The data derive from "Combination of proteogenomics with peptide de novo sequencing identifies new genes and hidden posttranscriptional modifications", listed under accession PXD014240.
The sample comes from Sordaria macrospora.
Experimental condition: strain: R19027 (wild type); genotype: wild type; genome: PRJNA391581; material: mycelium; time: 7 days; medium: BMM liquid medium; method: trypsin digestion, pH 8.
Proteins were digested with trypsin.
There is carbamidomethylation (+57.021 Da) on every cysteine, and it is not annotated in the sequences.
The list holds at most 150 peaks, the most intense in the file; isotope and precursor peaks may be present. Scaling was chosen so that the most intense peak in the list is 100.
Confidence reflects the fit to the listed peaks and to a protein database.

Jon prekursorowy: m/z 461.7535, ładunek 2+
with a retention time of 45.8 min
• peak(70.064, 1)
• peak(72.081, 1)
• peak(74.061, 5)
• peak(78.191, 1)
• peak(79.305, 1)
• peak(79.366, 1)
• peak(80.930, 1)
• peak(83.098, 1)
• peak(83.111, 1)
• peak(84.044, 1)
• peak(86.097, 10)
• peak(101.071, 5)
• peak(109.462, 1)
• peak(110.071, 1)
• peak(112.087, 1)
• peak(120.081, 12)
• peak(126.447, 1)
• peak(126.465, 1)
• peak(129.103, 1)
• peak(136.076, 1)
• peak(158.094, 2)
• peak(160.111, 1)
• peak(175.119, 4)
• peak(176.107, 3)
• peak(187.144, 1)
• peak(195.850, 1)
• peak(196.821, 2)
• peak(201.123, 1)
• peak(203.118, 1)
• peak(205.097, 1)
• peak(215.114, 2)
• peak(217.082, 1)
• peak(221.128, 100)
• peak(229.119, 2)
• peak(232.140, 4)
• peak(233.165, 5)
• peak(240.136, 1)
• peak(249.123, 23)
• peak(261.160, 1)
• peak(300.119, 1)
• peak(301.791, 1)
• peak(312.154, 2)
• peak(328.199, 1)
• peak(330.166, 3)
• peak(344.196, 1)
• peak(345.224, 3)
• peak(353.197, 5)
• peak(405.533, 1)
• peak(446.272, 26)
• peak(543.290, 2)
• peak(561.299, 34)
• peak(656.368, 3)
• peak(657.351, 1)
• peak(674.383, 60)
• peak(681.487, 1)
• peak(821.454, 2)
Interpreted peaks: y1 +R = 175.119 | y2 +G = 232.140 | y3 +I = 345.224 | y4 +T = 446.272 | y5 +D = 561.299 | y6 +L = 674.383 | y7 +F = 821.454 | b2 +TF = 249.123 | y1-NH3 = 158.094 | y2-NH3 = 215.114 | y3-NH3 = 328.199 | y5-H2O = 543.290 | y6-H2O = 656.368 | y6-NH3 = 657.351 | b3-H2O = 344.196 | a1 = 74.061 | a2 = 221.128 | int(LD-CO) = 201.123 | int(DT) = 217.082 | int(LD) = 229.119 | int(FL-CO) = 233.165 | int(FL) = 261.160 | int(LDT-H2O) = 312.154 | int(LDT) = 330.166 | immonium L/I = 86.097 | immonium R-NH3 = 112.087 | immonium F = 120.081
Putative IDs:
1) TFLDTIGR (confident)
Mods: none; Chemical formula: C41H67N11O13; Theoretical neutral mass: 921.4920 Da; Matched intensity: 91%; Bond coverage: 7 of 7; Protein's organism: Sordaria macrospora; Measured neutral mass: 921.492 Da; Order taken from the database: none